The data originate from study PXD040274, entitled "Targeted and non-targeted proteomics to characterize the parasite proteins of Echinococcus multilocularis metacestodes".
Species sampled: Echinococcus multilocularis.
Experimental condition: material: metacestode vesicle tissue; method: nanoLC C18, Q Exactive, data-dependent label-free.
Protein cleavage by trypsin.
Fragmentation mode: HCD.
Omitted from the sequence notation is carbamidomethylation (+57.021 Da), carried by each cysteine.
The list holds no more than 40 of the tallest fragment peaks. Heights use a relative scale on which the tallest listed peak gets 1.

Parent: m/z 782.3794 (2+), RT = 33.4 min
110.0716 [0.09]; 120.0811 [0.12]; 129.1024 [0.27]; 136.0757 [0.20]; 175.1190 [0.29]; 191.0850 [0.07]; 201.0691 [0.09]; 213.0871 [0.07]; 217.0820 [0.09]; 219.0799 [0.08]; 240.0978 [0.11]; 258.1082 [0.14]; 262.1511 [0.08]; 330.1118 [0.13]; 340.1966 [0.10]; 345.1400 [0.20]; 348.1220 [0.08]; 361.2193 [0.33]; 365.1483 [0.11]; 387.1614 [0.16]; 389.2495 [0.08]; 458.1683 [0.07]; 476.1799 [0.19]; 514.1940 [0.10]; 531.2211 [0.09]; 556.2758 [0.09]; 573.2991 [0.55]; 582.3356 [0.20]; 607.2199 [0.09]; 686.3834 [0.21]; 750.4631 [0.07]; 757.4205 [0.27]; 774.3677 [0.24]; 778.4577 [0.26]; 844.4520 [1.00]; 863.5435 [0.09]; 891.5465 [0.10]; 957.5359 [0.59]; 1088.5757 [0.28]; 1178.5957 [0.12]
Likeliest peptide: MSEQMISALPDVSR - 0.99
PTMs: none; Calculated mass: 1562.7433 Da; Share of listed intensity explained: 68%; Bonds covered: 11 of 13; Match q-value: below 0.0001; Protein: protein-serine/threonine phosphatase (EmuJ_001151300, A0A068YFZ7)
Matched peaks: 844.4520 is y8, 957.5359 is y9, 573.2991 is y5, 361.2193 is y3, 175.1190 is y1, 1088.5757 is y10, 757.4205 is y7, 686.3834 is y6, 345.1400 is internal SEQ, 476.1799 is b4, 258.1082 is internal EQ, 330.1118 is b3-H2O, 240.0978 is internal EQ-H2O, 217.0820 is internal SE, 556.2758 is y5-NH3, 607.2199 is b5, 201.0691 is b2-H2O, 348.1220 is b3, 219.0799 is b2, 262.1511 is y2, 213.0871 is internal PD, 458.1683 is b4-H2O, 191.0850 is a2